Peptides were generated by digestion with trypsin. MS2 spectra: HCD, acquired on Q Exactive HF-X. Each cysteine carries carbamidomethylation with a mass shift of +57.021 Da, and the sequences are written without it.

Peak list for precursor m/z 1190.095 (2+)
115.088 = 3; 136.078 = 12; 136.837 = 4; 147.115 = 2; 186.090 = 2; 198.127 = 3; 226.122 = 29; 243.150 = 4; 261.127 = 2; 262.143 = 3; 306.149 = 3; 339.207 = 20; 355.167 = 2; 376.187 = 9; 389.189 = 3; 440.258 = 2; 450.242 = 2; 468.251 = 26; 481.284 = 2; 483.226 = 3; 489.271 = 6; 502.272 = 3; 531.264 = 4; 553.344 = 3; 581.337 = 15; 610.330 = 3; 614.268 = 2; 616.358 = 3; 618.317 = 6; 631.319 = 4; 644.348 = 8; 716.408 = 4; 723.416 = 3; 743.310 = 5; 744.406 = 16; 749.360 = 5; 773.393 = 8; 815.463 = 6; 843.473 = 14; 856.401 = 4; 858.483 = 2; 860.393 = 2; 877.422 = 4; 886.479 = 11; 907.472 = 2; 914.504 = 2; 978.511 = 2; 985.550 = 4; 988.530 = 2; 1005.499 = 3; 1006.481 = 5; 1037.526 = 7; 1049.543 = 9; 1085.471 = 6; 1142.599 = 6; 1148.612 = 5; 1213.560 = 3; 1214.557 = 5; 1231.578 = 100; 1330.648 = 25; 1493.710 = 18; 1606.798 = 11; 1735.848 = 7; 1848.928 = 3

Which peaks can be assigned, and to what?
* 1231.578 = y10
* 226.122 = int(PQ)
* 468.251 = int(PQLE)
* 1330.648 = y11
* 339.207 = int(PQL)
* 1493.710 = y12
* 744.406 = int(PQLELY)
* 581.337 = int(PQLEL)
* 136.078 = imm Y
* 886.479 = b8
* 1606.798 = y13
* 1049.543 = b9
* 376.187 = y3
* 644.348 = b6
* 773.393 = b7
* 1037.526 = y17 2+
* 1735.848 = y14
* 489.271 = y4
* 618.317 = y5
* 743.310 = int(PQEQME)
* 1148.612 = b10
* 749.360 = y6
* 1214.557 = y10-NH3
* 877.422 = y7
* 531.264 = b5
* 389.189 = int(YPQ)
* 1848.928 = y15
* 1213.560 = y10-H2O
* 483.226 = int(PQEQ)
* 262.143 = y2
* 115.088 = a2
* 306.149 = b3
* 198.127 = int(PQ-CO)
* 502.272 = int(YPQL)
* 147.115 = y1
* 355.167 = int(PQE)
* 614.268 = int(PQEQM)
* 858.483 = a8
* 860.393 = y7-NH3
* 261.127 = int(YP)

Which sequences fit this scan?
AAYPQLELYVPQEQMEINDK
P(correct): 0.99

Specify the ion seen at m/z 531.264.
You are looking at b5 at m/z 531.264, which corresponds to the first 5 residues (AAYPQ), charge 1+.

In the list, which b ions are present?
b3, b5, b6, b7, b8, b9 and b10.